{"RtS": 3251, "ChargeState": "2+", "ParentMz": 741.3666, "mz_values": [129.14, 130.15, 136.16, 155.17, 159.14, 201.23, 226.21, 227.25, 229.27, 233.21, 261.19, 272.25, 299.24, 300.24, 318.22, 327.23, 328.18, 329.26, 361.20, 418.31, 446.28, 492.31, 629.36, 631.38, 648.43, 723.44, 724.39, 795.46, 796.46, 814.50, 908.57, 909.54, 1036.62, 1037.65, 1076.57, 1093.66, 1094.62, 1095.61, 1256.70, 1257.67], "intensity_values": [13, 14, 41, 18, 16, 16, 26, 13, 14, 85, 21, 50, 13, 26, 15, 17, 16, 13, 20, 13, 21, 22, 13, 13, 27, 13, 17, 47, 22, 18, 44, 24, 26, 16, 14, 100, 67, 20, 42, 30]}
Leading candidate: AGPYGQIFRPDNF
Match probability: 0.99
Mods: none; Formula: C69H96N18O19; Precursor mass error: +5.9 ppm; Explained intensity: 59%; Cleavages seen: 8 of 12; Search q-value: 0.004; Termini: one end was not made by the enzyme
Peaks accounted for:
129.14	b2+
136.16	immonium Y
226.21	b3+
361.20	a4+
418.31	a5+
446.28	b5+
492.31	y4+
631.38	y5-NH3+
648.43	y5+
795.46	y6+
796.46	y6+ iso1
908.57	y7+
909.54	y7+ iso1
1036.62	y8+
1037.65	y8+ iso1
1076.57	y9-NH3+
1093.66	y9+
1094.62	y9+ iso1
1256.70	y10+
1257.67	y10+ iso1

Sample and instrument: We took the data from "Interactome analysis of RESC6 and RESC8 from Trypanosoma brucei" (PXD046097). The sample was taken from Trypanosoma brucei. Experimental condition: strain: procyclic form 29-13; material: mitochondrial extract; extract: streptavidin pulldown of biotinylated proteins; genotype: parental (no TurboID). For digestion, trypsin was used. The fragmentation method was HCD, and the measurements were made on Orbitrap Fusion Lumos. Low-resolution MS/MS; allow 0.5 m/z on fragment masses.